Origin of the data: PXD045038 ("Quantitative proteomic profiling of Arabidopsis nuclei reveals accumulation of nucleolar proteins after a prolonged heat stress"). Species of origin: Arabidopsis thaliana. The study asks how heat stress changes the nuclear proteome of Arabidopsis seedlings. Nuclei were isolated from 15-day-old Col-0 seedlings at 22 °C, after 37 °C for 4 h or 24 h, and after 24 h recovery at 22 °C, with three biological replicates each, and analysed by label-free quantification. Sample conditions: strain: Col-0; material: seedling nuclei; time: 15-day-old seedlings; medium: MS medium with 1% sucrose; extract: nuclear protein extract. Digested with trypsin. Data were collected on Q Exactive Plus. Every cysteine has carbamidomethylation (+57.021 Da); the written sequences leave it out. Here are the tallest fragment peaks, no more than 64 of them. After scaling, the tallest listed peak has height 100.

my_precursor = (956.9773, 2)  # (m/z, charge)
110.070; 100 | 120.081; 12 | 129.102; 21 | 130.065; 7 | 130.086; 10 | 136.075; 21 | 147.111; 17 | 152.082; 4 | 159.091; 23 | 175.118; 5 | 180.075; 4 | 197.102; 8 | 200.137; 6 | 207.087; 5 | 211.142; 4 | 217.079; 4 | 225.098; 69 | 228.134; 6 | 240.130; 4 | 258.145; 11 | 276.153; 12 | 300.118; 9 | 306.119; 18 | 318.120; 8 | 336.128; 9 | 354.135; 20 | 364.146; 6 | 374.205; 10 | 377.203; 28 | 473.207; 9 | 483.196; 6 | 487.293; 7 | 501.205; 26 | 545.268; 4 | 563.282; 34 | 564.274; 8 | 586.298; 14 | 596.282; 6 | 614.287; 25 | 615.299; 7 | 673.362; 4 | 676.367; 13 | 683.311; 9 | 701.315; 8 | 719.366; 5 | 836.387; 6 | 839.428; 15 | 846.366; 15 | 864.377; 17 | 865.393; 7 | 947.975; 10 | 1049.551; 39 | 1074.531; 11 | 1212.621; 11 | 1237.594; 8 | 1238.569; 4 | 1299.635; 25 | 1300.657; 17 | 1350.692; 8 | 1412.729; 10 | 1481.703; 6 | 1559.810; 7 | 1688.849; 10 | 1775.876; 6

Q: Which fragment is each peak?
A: 147.11 -> y_1 +K, 276.15 -> y_2 +E, 377.20 -> y_3 +T, 563.28 -> y_4 +W, 676.37 -> y_5 +L, 839.43 -> y_6 +Y, 1049.55 -> y_8 +PI, 1212.62 -> y_9 +Y, 1299.64 -> y_10 +S, 1412.73 -> y_11 +I, 1559.81 -> y_12 +F, 1688.85 -> y_13 +E, 1775.88 -> y_14 +S, 225.10 -> b_2 +HS, 354.14 -> b_3 +E, 501.21 -> b_4 +F, 614.29 -> b_5 +I, 701.32 -> b_6 +S, 864.38 -> b_7 +Y, 1074.53 -> b_9 +PI, 1237.59 -> b_10 +Y, 1350.69 -> b_11 +L, 129.10 -> y_1-18, 130.09 -> y_1-17, 258.15 -> y_2-18, 545.27 -> y_4-18, 207.09 -> b_2-18, 336.13 -> b_3-18, 483.20 -> b_4-18, 596.28 -> b_5-18, 683.31 -> b_6-18, 846.37 -> b_7-18, 197.10 -> a_2, 586.30 -> a_5, 836.39 -> a_7, 947.98 -> prec-18^2+, 211.14 -> internal PI, 217.08 -> internal SE, 364.15 -> internal SEF, 374.21 -> internal YPI, 564.27 -> internal YLWT, 673.36 -> internal PIYLW, 110.07 -> imm H, 120.08 -> imm F, 136.08 -> imm Y, 159.09 -> imm W

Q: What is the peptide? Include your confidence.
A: HSEFISYPIYLWTEK (very strong)

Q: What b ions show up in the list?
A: b2, b3, b4, b5, b6, b7, b9, b10 and b11.